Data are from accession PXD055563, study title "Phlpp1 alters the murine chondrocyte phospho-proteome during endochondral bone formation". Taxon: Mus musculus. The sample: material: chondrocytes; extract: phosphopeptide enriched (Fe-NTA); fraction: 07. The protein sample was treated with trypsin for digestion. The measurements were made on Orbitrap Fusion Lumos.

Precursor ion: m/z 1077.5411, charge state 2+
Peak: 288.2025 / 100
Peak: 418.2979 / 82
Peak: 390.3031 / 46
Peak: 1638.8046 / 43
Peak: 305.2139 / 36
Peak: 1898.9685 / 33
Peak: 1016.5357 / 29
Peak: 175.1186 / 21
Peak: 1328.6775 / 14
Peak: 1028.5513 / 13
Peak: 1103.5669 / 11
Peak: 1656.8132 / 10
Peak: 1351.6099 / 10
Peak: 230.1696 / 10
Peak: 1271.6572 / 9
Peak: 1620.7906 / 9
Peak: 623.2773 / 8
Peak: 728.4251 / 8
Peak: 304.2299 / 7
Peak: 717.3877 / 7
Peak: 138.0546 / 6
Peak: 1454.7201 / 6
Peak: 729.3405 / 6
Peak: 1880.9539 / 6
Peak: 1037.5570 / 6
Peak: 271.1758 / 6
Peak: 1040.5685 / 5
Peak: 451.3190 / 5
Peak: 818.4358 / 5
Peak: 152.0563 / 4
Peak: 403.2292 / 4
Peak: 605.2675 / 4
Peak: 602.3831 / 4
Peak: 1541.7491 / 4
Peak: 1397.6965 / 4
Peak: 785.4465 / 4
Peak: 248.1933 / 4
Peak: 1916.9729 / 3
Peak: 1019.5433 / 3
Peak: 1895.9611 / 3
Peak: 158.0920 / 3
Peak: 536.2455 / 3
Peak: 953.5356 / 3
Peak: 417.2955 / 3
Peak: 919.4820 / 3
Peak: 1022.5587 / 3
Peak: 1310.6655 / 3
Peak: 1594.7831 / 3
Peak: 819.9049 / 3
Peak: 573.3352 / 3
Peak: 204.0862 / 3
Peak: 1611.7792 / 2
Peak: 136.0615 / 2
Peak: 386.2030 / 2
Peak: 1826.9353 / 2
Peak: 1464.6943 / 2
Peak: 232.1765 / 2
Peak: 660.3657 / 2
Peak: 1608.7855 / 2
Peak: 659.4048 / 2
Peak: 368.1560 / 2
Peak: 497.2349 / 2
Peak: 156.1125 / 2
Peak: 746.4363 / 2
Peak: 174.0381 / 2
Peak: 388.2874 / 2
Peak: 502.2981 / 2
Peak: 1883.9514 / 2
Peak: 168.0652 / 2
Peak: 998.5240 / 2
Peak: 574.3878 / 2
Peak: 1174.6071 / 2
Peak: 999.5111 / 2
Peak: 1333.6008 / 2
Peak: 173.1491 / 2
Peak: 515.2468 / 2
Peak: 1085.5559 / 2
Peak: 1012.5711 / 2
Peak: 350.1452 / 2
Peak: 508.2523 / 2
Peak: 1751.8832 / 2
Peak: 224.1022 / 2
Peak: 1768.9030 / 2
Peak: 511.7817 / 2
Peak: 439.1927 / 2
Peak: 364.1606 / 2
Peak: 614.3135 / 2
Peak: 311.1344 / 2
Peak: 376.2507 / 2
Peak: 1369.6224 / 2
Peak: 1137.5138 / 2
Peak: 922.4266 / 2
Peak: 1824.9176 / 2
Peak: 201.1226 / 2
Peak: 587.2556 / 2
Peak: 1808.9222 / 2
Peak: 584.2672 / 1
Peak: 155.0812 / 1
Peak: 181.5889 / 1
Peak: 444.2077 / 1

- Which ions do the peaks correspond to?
  175.1186 y1, 288.2025 y2, 403.2292 y3, 502.2981 y4, 573.3352 y5, 660.3657 y6, 717.3877 y7, 818.4358 y8, 919.4820 y9, 1016.5357 y10, 1103.5669 y11, 1174.6071 y12, 1271.6572 y13, 1328.6775 y14, 418.2979 b1, 602.3831 b3, 659.4048 b4, 158.0920 y1-NH3, 271.1758 y2-NH3, 386.2030 y3-NH3, 998.5240 y10-H2O, 999.5111 y10-NH3, 1085.5559 y11-H2O, 1310.6655 y14-H2O, 1397.6965 y15-H3PO4, 1454.7201 y16-H3PO4, 1541.7491 y17-H3PO4, 1638.8046 y18-H3PO4, 819.9049 y18-H3PO4²⁺, 728.4251 b5-H3PO4, 785.4465 b6-H3PO4, 953.5356 b8-H3PO4, 1040.5685 b9-H3PO4, 1768.9030 b17-H3PO4, 390.3031 a1, 574.3878 a3, 1028.5513 prec-H3PO4²⁺, 155.0812 int(GP), 444.2077 int(PTTGS), 515.2468 int(PTTGSA), 305.2139 cleaved tag

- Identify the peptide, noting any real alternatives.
  [TMTpro]-LPSGS[Phospho]GPASPTTGSAVDIR
Probability: 99%

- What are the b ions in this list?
  b1, b3 and b4.

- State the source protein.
  AHNAK nucleoprotein (Ahnak, E9Q616), residues 209 to 227.

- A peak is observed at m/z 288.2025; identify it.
  The identity of the m/z 288.2025 peak is y2: the last 2 residues (IR), charge 1+.

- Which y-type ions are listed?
  y1, y2, y3, y4, y5, y6, y7, y8, y9, y10, y11, y12, y13 and y14.